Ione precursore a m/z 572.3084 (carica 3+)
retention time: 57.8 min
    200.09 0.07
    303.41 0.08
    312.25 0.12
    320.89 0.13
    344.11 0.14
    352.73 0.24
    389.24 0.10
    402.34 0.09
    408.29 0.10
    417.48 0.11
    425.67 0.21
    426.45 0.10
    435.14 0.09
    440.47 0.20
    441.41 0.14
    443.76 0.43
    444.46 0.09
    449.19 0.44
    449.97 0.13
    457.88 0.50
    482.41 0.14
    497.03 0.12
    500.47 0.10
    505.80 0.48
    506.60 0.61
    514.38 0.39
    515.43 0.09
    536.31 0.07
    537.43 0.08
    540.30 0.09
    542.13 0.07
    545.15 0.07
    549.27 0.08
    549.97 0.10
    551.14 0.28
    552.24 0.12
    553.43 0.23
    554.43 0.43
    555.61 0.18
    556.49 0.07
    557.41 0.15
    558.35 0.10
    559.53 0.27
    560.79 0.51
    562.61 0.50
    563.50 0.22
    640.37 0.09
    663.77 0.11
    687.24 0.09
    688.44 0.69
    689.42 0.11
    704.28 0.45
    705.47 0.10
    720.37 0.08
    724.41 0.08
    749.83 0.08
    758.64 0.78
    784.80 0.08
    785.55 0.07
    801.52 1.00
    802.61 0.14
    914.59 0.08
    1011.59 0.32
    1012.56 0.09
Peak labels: 389.24 y3+, 688.44 y6+, 801.52 y7+, 1011.59 y9+, 506.60 y9++, 758.64 y13++, 200.09 b2+, 557.41 b5+, 704.28 b6+, 352.73 b6++, 514.38 b9++, 663.77 b12++, 720.37 b13++, 784.80 b14++, 540.30 b5-NH3+, 687.24 b6-NH3+, 457.88 y8++ or b8++, 914.59 y8+ or b8+, 689.42 y6+ iso1, 705.47 b6+ iso1, 802.61 y7+ iso1, 1012.56 y9+ iso1
Suggested sequence: AQKDNM[Oxidation]PLLDAIIEK (99%)
PTMs: oxidation on M6 | Theoretical neutral mass: 1713.8971 Da | Mass error: +3.6 ppm | Matched intensity: 46% | Observed mass: 1713.903 Da | Residues whose order the peaks leave open: A1-Q2, K3-N5, P7-L8, D10-I12

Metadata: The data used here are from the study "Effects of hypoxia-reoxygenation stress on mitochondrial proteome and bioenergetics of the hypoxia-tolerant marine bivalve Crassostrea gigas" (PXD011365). The sample derives from Magallana gigas. Recorded for this sample: material: gill mitochondria. Digestion enzyme: trypsin. Spectra were acquired by CID fragmentation. Low-resolution MS/MS; allow 0.5 m/z on fragment masses.